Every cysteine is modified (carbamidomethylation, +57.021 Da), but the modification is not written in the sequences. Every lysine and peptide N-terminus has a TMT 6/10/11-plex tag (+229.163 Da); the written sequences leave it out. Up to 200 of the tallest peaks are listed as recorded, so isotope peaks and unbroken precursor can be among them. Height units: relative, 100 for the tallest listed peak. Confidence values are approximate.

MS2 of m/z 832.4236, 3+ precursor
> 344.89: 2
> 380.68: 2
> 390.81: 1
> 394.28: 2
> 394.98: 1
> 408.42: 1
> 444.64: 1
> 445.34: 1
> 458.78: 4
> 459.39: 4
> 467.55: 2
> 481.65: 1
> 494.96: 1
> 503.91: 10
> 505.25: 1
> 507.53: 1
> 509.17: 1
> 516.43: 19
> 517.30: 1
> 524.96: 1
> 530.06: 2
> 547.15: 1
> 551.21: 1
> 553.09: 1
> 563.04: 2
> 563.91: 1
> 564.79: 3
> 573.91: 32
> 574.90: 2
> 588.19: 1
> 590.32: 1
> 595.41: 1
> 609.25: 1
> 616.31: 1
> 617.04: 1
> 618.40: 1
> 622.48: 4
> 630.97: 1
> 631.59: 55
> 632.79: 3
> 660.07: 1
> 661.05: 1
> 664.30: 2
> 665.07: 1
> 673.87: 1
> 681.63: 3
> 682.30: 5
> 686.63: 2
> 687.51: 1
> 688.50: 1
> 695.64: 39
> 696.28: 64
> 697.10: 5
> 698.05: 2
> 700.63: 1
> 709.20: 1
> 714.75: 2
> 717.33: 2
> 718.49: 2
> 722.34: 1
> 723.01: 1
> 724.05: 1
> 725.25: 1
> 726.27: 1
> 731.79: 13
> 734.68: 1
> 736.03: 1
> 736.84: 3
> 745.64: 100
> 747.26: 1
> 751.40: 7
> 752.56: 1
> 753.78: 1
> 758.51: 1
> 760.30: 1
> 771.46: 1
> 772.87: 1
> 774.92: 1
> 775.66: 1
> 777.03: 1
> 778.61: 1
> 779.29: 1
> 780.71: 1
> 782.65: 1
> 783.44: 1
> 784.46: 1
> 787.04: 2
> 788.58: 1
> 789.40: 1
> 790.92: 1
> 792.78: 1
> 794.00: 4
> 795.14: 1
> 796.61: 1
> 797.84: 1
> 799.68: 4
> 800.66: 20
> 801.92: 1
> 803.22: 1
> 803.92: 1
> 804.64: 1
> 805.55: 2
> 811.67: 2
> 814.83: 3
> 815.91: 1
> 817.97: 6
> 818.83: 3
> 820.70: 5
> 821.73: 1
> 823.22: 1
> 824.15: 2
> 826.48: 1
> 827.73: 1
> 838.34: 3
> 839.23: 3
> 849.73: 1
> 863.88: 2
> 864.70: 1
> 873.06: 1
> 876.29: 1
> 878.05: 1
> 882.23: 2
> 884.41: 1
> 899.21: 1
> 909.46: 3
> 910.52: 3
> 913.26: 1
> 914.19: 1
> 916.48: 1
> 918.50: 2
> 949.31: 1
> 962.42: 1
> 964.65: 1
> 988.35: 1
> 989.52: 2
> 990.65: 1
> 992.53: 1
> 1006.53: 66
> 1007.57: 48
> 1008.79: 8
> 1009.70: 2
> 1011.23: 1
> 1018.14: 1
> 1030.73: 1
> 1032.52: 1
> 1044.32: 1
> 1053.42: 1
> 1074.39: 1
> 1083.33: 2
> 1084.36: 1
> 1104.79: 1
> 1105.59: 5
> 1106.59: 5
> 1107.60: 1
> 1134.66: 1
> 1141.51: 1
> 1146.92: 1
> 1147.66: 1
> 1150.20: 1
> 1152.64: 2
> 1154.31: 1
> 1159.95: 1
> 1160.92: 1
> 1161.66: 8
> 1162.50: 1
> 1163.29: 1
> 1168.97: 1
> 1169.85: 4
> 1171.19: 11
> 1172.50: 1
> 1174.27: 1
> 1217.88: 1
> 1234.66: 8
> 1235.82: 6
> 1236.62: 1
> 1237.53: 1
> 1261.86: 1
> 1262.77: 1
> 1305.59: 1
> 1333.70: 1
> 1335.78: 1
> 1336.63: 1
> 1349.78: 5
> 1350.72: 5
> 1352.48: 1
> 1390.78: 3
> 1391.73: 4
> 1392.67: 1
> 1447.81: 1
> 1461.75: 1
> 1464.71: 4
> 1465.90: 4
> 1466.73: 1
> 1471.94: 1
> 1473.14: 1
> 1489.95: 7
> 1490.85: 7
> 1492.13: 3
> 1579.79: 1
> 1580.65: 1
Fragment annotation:
| m/z | ion |
|---|---|
| 751.40 | y7 |
| 838.34 | y8 |
| 909.46 | y9 |
| 1006.53 | y10 |
| 503.91 | y10^2 |
| 1105.59 | y11 |
| 1234.66 | y12 |
| 1349.78 | y13 |
| 1464.71 | y14 |
| 516.43 | b5^2 |
| 573.91 | b6^2 |
| 631.59 | b7^2 |
| 1390.78 | b8 |
| 696.28 | b8^2 |
| 1489.95 | b9 |
| 745.64 | b9^2 |
| 794.00 | b10^2 |
| 989.52 | y10-17 |
| 752.56 | y7 isotope |
| 990.65 | y10-17 isotope |
| 1007.57 | y10 isotope |
| 1235.82 | y12 isotope |
| 1465.90 | y14 isotope |
| 1490.85 | b9 isotope |
Possible identities:
#1 TKVEDDDEVPASSTTATDR | very high
Elemental formula: C97[13C]8H173N25[15N]2O42
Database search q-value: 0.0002
Protein: F-box domain-containing protein (PAPYR_6406, A0ABQ8UFI2)
Protein's organism: Paratrimastix pyriformis
Residues the ladder does not order: T1-D5, S13-R19

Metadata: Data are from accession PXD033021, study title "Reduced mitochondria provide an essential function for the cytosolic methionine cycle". Species: Paratrimastix pyriformis. Experimental condition: material: cells; tmt channels: differential centrifugation subcellular fractions (LOPIT). Digestion: trypsin. Acquisition details: instrument Orbitrap Fusion, fragmentation CID. Fragment masses are of low resolution, good to about 0.5 m/z.